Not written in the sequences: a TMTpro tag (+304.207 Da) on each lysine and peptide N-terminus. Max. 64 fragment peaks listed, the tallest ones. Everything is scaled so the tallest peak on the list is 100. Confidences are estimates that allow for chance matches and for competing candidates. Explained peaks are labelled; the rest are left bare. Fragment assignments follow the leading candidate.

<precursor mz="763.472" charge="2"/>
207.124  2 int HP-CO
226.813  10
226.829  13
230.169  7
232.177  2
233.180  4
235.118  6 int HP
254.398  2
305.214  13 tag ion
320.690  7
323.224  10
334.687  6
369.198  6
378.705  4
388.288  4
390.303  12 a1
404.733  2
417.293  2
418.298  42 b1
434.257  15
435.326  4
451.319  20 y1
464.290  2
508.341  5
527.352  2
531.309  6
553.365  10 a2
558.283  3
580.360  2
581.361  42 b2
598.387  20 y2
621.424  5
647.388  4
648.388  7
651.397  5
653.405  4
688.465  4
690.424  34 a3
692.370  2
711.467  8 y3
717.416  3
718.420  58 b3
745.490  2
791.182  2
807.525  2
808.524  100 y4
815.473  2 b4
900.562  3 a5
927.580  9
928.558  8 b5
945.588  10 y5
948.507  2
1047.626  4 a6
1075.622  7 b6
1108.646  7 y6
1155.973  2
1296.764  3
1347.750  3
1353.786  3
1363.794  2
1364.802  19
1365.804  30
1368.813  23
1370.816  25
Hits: {"LYHPLFK": "very high"}
Monoisotopic mass: 1524.9314 Da
Cleavages seen: 6 of 6
Organism: Bdellovibrio bacteriovorus
Residues the ladder does not order: none

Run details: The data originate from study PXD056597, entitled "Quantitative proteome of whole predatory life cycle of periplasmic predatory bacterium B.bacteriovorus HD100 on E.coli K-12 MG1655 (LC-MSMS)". The sample is from Bdellovibrio bacteriovorus HD100. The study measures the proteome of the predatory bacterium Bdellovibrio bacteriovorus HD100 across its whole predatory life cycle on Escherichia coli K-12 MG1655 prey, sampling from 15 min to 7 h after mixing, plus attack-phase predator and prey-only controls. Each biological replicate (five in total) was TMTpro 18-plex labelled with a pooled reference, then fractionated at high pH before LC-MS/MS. Sample conditions: strain: HD100 and K-12 MG1655; material: cell pellet; genotype: wild type; medium: Ca/HEPES buffer. Digestion protease: trypsin. Recorded on Orbitrap Fusion Lumos.